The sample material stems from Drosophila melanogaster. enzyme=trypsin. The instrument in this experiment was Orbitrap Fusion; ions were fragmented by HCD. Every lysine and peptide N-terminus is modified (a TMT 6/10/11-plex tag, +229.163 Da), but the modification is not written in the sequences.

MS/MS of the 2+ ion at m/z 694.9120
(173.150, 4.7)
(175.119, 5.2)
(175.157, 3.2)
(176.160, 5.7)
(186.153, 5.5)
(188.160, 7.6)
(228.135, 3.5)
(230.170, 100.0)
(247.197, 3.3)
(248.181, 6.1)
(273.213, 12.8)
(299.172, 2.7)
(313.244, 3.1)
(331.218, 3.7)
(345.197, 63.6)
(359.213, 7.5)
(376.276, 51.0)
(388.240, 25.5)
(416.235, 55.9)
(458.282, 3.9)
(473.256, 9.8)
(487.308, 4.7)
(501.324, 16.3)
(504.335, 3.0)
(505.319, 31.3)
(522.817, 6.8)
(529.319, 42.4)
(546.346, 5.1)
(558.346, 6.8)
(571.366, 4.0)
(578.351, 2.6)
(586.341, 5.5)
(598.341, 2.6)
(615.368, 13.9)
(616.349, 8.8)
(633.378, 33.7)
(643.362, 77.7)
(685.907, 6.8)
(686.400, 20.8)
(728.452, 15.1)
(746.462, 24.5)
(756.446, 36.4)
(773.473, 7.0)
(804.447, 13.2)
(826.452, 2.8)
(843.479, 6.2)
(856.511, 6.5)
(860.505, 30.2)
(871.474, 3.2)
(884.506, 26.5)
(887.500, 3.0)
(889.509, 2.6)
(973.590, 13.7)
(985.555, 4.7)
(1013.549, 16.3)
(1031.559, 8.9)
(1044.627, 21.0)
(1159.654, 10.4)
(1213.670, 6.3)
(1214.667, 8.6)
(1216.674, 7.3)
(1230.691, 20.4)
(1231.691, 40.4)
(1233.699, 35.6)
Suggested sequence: DALNLQEK, probability 99%
Elemental formula: C55[13C]8H107N13[15N]2O19; Explained intensity: 73%; Cleavages seen: 7 of 7
Annotation: cleaved tag = 230.170, b4 = 643.362, b1 = 345.197, b2 = 416.235, y1 = 376.276, b3 = 529.319, b5 = 756.446, y3 = 633.378, y2 = 505.319, y5 = 860.505, b6 = 884.506, a2 = 388.240, y4 = 746.462, y7 = 1044.627, parent-NH3²⁺ = 686.400, a3 = 501.324, b7 = 1013.549, y4-H2O = 728.452, y3-H2O = 615.368, y6 = 973.590, y3-NH3 = 616.349, y7²⁺ = 522.817, parent-H2O²⁺ = 685.907, a6 = 856.511, y5-NH3 = 843.479, y2-H2O = 487.308, a7 = 985.555, LN internal = 228.135, ALN internal = 299.172